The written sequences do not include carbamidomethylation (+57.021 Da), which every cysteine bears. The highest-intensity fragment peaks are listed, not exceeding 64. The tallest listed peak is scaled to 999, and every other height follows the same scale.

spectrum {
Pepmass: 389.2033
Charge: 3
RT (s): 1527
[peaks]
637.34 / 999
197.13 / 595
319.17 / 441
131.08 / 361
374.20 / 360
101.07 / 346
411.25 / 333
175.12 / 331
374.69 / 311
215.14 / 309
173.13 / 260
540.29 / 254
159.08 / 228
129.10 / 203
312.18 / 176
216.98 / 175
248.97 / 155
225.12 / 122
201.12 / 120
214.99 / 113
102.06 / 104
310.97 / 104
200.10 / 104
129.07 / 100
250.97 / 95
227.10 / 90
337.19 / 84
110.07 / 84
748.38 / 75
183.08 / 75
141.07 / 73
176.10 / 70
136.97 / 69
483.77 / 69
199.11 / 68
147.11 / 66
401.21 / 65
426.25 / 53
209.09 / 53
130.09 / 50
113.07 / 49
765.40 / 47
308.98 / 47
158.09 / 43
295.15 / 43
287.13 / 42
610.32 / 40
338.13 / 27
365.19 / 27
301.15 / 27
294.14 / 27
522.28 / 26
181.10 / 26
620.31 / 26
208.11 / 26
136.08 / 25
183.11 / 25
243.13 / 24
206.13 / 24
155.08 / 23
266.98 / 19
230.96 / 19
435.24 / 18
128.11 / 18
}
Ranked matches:
- ELSAQPEVHR [high, 99%]
Theoretical neutral mass: 1164.5887 Da
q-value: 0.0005
From protein: Phosphatidylinositol-3-phosphatase SAC1 (SACM1L, Q9NTJ5)
Location: 175-184
Protein's organism: Homo sapiens
Fragment matches:
175.12 y1+ +R
312.18 y2+ +H
411.25 y3+ +V
206.13 y3++
540.29 y4+ +E
637.34 y5+ +P
319.17 y5++
765.40 y6+ +Q
243.13 b2+ +EL
401.21 b4+ +SA
158.09 y1-NH3+
295.15 y2-NH3+
522.28 y4-H2O+
620.31 y5-NH3+
748.38 y6-NH3+
374.20 y6-H2O++
374.69 y6-NH3++
225.12 b2-H2O+
102.06 a1+
215.14 a2+
131.08 int SA-CO
141.07 int SA-H2O
159.08 int SA
173.13 int LS-CO
183.11 int LS-H2O
199.11 int PE-CO
200.10 int AQ
201.12 int LS
209.09 int PE-H2O
227.10 int PE
287.13 int SAQ
101.07 imm Q
110.07 imm H

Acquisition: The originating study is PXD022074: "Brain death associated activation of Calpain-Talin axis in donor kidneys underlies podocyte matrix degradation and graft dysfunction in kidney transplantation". Taxonomy: Homo sapiens. Conditions of this sample: run type: fraction series; material: kidney cortex biopsy, pooled; fraction: gel slice 12. The protease used was trypsin. Instrument: Q Exactive HF.